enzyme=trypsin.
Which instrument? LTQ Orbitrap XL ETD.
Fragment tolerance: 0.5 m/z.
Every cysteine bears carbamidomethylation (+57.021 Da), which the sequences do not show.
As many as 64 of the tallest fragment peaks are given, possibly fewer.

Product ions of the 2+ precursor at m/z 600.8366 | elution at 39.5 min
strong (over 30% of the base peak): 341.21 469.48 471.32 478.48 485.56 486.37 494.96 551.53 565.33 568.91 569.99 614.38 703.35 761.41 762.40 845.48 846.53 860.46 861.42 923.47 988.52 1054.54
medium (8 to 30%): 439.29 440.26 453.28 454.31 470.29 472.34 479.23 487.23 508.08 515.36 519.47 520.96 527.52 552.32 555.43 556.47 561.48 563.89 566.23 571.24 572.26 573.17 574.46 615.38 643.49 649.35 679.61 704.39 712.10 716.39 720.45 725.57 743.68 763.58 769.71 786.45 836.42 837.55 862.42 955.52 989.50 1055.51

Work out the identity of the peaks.
y9^2+ 494.96, y8 860.46, y7 761.41, y6 614.38, y10^2+ 551.53, b3 341.21, y9 988.52, b10 1054.54, b10 isotope 1055.51, y6 isotope 615.38, b4 440.26, y9 isotope 989.50, b6 716.39, b9 955.52

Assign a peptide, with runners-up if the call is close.
VLQVM(ox)EPAAVK
Certainty: 99%
Other contenders: nothing close

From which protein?
T-complex protein 1 subunit gamma (TCDM_05217, V5BNS0), residues 494 to 504.